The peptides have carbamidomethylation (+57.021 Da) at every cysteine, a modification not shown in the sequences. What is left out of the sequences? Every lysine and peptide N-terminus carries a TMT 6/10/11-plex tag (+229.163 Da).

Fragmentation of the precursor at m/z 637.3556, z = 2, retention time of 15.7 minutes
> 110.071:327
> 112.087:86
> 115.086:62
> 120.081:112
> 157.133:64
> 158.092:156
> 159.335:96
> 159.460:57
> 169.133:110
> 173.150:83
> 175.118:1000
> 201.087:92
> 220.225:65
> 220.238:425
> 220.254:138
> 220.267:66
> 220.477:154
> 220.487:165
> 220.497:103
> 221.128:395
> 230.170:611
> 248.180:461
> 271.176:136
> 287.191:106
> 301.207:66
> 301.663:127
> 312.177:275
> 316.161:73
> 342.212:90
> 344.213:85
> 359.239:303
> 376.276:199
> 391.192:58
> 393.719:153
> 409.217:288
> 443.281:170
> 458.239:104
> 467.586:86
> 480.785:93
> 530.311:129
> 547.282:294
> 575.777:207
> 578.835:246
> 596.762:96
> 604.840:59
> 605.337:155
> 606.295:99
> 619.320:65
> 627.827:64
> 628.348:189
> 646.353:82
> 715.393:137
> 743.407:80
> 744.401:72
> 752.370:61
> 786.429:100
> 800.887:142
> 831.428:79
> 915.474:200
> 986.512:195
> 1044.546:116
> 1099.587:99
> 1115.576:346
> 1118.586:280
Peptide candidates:
1. GGVSGQAEALR (secure)
Mods: only the fixed ones
Theoretical neutral mass: 1272.6989 Da
Mass error: -1.8 ppm
Backbone bonds with an ion: 9 of 10
Protein match: Small ribosomal subunit protein uS9 (rpsI, A0A6P1ZQ56)
Position in protein: 70-80
Organism: Oceanidesulfovibrio marinus
Precursor neutral mass: 1272.697 Da
Termini: one end was not made by the enzyme
Order not shown by the fragments: G5-Q6
Peaks accounted for:
- y1, 175.12
- y3, 359.24
- y7, 744.40
- y8, 831.43
- b1, 287.19
- b2, 344.21
- b3, 443.28
- b4, 530.31
- b6, 715.39
- b7, 786.43
- b8, 915.47
- b9, 986.51
- b10, 1099.59
- y1-NH3, 158.09
- y2-NH3, 271.18
- y3-NH3, 342.21
- prec-H2O^2+, 628.35
- Imm-R-NH3, 112.09
- tag ion, 230.17

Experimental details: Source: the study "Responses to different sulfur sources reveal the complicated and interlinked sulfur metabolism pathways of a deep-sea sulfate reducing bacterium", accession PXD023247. The sample was taken from Oceanidesulfovibrio marinus. Sample conditions: run type: fraction series; strain: CS1; material: cells. The proteins underwent trypsin digestion. The mass spectrometer used was Q Exactive Plus, with HCD as the fragmentation method.